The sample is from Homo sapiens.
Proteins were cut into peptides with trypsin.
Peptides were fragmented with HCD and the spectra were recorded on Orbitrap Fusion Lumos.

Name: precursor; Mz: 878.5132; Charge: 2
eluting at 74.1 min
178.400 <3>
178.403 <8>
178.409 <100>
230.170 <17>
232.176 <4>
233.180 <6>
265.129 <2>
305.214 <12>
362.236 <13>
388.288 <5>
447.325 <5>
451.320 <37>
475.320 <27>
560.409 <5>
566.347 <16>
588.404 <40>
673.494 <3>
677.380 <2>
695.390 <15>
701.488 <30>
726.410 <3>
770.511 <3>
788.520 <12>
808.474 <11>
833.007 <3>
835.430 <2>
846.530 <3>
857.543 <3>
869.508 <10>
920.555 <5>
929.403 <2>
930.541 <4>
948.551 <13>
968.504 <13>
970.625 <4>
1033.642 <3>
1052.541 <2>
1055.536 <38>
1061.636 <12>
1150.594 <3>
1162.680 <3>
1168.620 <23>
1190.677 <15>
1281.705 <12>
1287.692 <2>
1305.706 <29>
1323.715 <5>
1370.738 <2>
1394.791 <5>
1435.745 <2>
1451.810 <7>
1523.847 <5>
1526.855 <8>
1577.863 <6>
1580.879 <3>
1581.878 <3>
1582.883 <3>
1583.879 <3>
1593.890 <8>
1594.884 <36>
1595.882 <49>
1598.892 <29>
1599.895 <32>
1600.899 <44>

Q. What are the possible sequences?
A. [+304.2071]-GLLLSC[+57.0215]IEDK[+304.2071] (confidence 0.99)

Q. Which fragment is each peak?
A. 588.404 b3; 1055.536 y6; 451.320 y1; 701.488 b4; 1305.706 b9; 475.320 b2; 1168.620 y7; 566.347 y2; 695.390 y3; 1190.677 b8; 362.236 b1; 968.504 y5; 948.551 b6; 1061.636 b7; 305.214 intact tag; 788.520 b5; 1281.705 y8; 808.474 y4; 869.508 parent-H2O²⁺; 920.555 a6; 447.325 a2; 1394.791 y9; 560.409 a3; 930.541 b6-H2O; 673.494 a4; 770.511 b5-H2O; 1162.680 a8; 1033.642 a7; 1287.692 b9-H2O; 677.380 y3-H2O

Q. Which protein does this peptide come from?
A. 2-oxoisovalerate dehydrogenase subunit beta, mitochondrial (BCKDHB, P21953), residues 223 to 232.

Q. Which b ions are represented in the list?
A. b1, b2, b3, b4, b5, b6, b7, b8 and b9.

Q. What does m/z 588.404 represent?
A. That peak, m/z 588.404, is b3: the first 3 residues (GLL), charge 1+.